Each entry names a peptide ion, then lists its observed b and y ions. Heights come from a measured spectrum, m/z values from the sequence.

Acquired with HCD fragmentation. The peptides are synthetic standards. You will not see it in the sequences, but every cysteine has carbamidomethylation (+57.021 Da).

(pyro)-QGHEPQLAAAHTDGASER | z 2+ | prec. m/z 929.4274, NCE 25
m/z:175.119 int:0.08 label:y1
m/z:304.162 int:0.02 label:y2
m/z:306.120 int:0.17 label:b3
m/z:391.194 int:0.05 label:y3
m/z:435.162 int:1.00 label:b4
m/z:519.252 int:0.49 label:y5
m/z:532.215 int:0.04 label:b5
m/z:634.279 int:0.08 label:y6
m/z:660.274 int:0.18 label:b6
m/z:712.350 int:0.74 label:y14^2
m/z:735.327 int:0.15 label:y7
m/z:773.358 int:0.30 label:b7
m/z:776.871 int:0.19 label:y15^2
m/z:844.395 int:0.27 label:b8
m/z:845.401 int:0.16 label:y16^2
m/z:872.386 int:0.29 label:y8
m/z:915.432 int:0.24 label:b9
m/z:943.423 int:0.31 label:y9
m/z:986.469 int:0.21 label:b10
m/z:1014.460 int:0.35 label:y10
m/z:1085.497 int:0.35 label:y11
m/z:1123.528 int:0.10 label:b11
m/z:1198.581 int:0.14 label:y12
m/z:1224.576 int:0.05 label:b12
m/z:1326.640 int:0.03 label:y13
m/z:1339.603 int:0.27 label:b13
m/z:1423.692 int:0.66 label:y14
m/z:1467.661 int:0.03 label:b15
m/z:1683.736 int:0.04 label:b17

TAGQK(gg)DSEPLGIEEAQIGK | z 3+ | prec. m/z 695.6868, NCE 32
m/z:147.113 int:0.07 label:y1
m/z:173.092 int:0.39 label:b2
m/z:204.134 int:0.31 label:y2
m/z:230.114 int:0.06 label:b3
m/z:317.218 int:0.29 label:y3
m/z:358.172 int:0.16 label:b4
m/z:444.245 int:0.02 label:y8^2
m/z:445.277 int:0.15 label:y4
m/z:466.209 int:0.03 label:b8^2
m/z:514.736 int:0.08 label:b9^2
m/z:516.314 int:0.31 label:y5
m/z:571.278 int:0.09 label:b10^2
m/z:577.824 int:0.24 label:y11^2
m/z:599.789 int:0.03 label:b11^2
m/z:600.310 int:0.10 label:b5
m/z:645.357 int:0.34 label:y6
m/z:656.331 int:0.01 label:b12^2
m/z:715.337 int:0.08 label:b6
m/z:774.399 int:0.74 label:y7
m/z:785.373 int:0.03 label:b14^2
m/z:802.369 int:0.05 label:b7
m/z:864.444 int:0.03 label:y15^2
m/z:887.483 int:0.19 label:y8
m/z:931.412 int:0.33 label:b8
m/z:944.505 int:1.00 label:y9
m/z:1057.589 int:0.20 label:y10
m/z:1141.548 int:0.05 label:b10
m/z:1154.642 int:0.29 label:y11
m/z:1198.570 int:0.09 label:b11
m/z:1283.684 int:0.02 label:y12
m/z:1311.654 int:0.01 label:b12
m/z:1370.716 int:0.03 label:y13
m/z:1485.743 int:0.02 label:y14

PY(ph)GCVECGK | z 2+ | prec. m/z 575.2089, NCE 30
m/z:147.113 int:0.30 label:y1
m/z:204.134 int:0.71 label:y2
m/z:341.090 int:0.72 label:b2
m/z:364.165 int:1.00 label:y3
m/z:398.111 int:0.27 label:b3
m/z:493.208 int:0.41 label:y4
m/z:558.142 int:0.66 label:b4
m/z:592.276 int:0.20 label:y5
m/z:657.210 int:0.57 label:b5
m/z:752.307 int:0.08 label:y6
m/z:786.253 int:0.67 label:b6
m/z:809.328 int:0.90 label:y7
m/z:946.283 int:0.15 label:b7
m/z:1003.305 int:0.07 label:b8
m/z:1052.358 int:0.71 label:y8

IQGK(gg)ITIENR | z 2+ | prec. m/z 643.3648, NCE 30
m/z:175.119 int:0.03 label:y1
m/z:242.150 int:0.28 label:b2
m/z:289.162 int:0.13 label:y2
m/z:299.171 int:0.04 label:b3
m/z:418.204 int:0.16 label:y3
m/z:494.283 int:0.04 label:y7^2
m/z:522.793 int:0.10 label:y8^2
m/z:531.289 int:0.11 label:y4
m/z:541.309 int:0.09 label:b4
m/z:586.823 int:0.10 label:y9^2
m/z:632.336 int:0.48 label:y5
m/z:654.393 int:0.06 label:b5
m/z:745.420 int:0.46 label:y6
m/z:755.441 int:0.02 label:b6
m/z:868.525 int:0.01 label:b7
m/z:987.558 int:0.11 label:y7
m/z:997.568 int:0.01 label:b8
m/z:1044.580 int:1.00 label:y8
m/z:1172.638 int:0.03 label:y9

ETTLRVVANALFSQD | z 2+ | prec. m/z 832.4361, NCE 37
m/z:134.045 int:0.18 label:y1
m/z:231.098 int:0.07 label:b2
m/z:262.103 int:0.38 label:y2
m/z:332.145 int:0.03 label:b3
m/z:349.135 int:0.28 label:y3
m/z:435.756 int:0.05 label:b8^2
m/z:445.229 int:0.03 label:b4
m/z:492.777 int:0.13 label:b9^2
m/z:496.204 int:0.06 label:y4
m/z:528.296 int:0.21 label:b10^2
m/z:601.330 int:0.24 label:b5
m/z:700.399 int:0.17 label:b6
m/z:799.467 int:0.21 label:b7
m/z:870.504 int:0.20 label:b8
m/z:984.547 int:0.42 label:b9
m/z:1055.584 int:1.00 label:b10
m/z:1168.668 int:0.76 label:b11
m/z:1315.737 int:0.28 label:b12
m/z:1402.769 int:0.08 label:b13

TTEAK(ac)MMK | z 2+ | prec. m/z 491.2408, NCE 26
m/z:147.113 int:0.09 label:y1
m/z:203.103 int:0.35 label:b2
m/z:278.153 int:0.07 label:y2
m/z:332.145 int:0.02 label:b3
m/z:390.193 int:0.01 label:y6^2
m/z:403.182 int:0.02 label:b4
m/z:409.194 int:0.10 label:y3
m/z:440.717 int:0.11 label:y7^2
m/z:573.288 int:0.01 label:b5
m/z:579.299 int:0.12 label:y4
m/z:650.336 int:0.36 label:y5
m/z:704.328 int:0.01 label:b6
m/z:779.379 int:1.00 label:y6
m/z:880.427 int:0.15 label:y7

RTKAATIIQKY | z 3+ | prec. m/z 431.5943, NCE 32
m/z:182.081 int:0.62 label:y1
m/z:229.148 int:0.23 label:b4^2
m/z:258.156 int:0.10 label:b2
m/z:264.666 int:0.18 label:b5^2
m/z:276.163 int:0.06 label:y4^2
m/z:310.176 int:1.00 label:y2
m/z:315.190 int:0.10 label:b6^2
m/z:371.732 int:0.32 label:b7^2
m/z:386.251 int:0.34 label:b3
m/z:428.274 int:0.08 label:b8^2
m/z:438.235 int:0.26 label:y3
m/z:457.288 int:0.38 label:b4
m/z:492.303 int:0.07 label:b9^2
m/z:528.325 int:0.51 label:b5
m/z:551.319 int:0.51 label:y4
m/z:556.351 int:0.05 label:b10^2
m/z:629.373 int:0.37 label:b6
m/z:664.403 int:0.17 label:y5
m/z:742.457 int:0.51 label:b7
m/z:765.451 int:0.05 label:y6
m/z:855.541 int:0.24 label:b8
m/z:983.600 int:0.08 label:b9

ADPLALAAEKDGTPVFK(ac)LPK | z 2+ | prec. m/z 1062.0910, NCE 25
m/z:147.113 int:0.02 label:y1
m/z:244.166 int:0.36 label:y2
m/z:357.250 int:0.11 label:y3
m/z:397.208 int:0.02 label:b4
m/z:468.245 int:0.14 label:b5
m/z:527.355 int:0.02 label:y4
m/z:581.329 int:0.16 label:b6
m/z:652.366 int:0.20 label:b7
m/z:674.424 int:0.03 label:y5
m/z:723.404 int:0.15 label:b8
m/z:771.930 int:0.06 label:y14^2
m/z:828.472 int:0.07 label:y15^2
m/z:852.446 int:0.13 label:b9
m/z:870.545 int:0.12 label:y7
m/z:883.970 int:0.08 label:b17^2
m/z:940.512 int:0.03 label:b18^2
m/z:969.059 int:1.00 label:y18^2
m/z:971.592 int:0.02 label:y8
m/z:980.541 int:0.02 label:b10
m/z:1028.614 int:0.16 label:y9
m/z:1095.568 int:0.14 label:b11
m/z:1143.641 int:0.14 label:y10
m/z:1152.589 int:0.02 label:b12
m/z:1253.637 int:0.15 label:b13
m/z:1271.736 int:0.13 label:y11
m/z:1400.778 int:0.11 label:y12
m/z:1449.758 int:0.02 label:b15
m/z:1471.816 int:0.13 label:y13
m/z:1542.853 int:0.11 label:y14
m/z:1655.937 int:0.03 label:y15
m/z:1766.932 int:0.03 label:b17
m/z:1880.016 int:0.11 label:b18

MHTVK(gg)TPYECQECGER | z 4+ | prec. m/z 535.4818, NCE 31
m/z:175.119 int:0.14 label:y1
m/z:269.107 int:0.33 label:b2
m/z:304.162 int:0.06 label:y2
m/z:356.184 int:0.06 label:b5^2
m/z:361.183 int:0.63 label:y3
m/z:370.154 int:0.11 label:b3
m/z:406.708 int:0.12 label:b6^2
m/z:455.234 int:0.03 label:b7^2
m/z:469.223 int:0.08 label:b4
m/z:469.676 int:0.03 label:y7^2
m/z:521.214 int:1.00 label:y4
m/z:536.766 int:0.08 label:b8^2
m/z:601.287 int:0.13 label:b9^2
m/z:650.256 int:0.32 label:y5
m/z:664.256 int:0.14 label:y10^2
m/z:681.302 int:0.11 label:b10^2
m/z:711.361 int:0.06 label:b5
m/z:714.780 int:0.02 label:y11^2
m/z:745.332 int:0.08 label:b11^2
m/z:778.315 int:0.05 label:y6
m/z:809.853 int:0.02 label:b12^2
m/z:812.408 int:0.10 label:b6
m/z:938.345 int:0.04 label:y7
m/z:1067.388 int:0.03 label:y8
m/z:1072.524 int:0.03 label:b8
m/z:1201.567 int:0.03 label:b9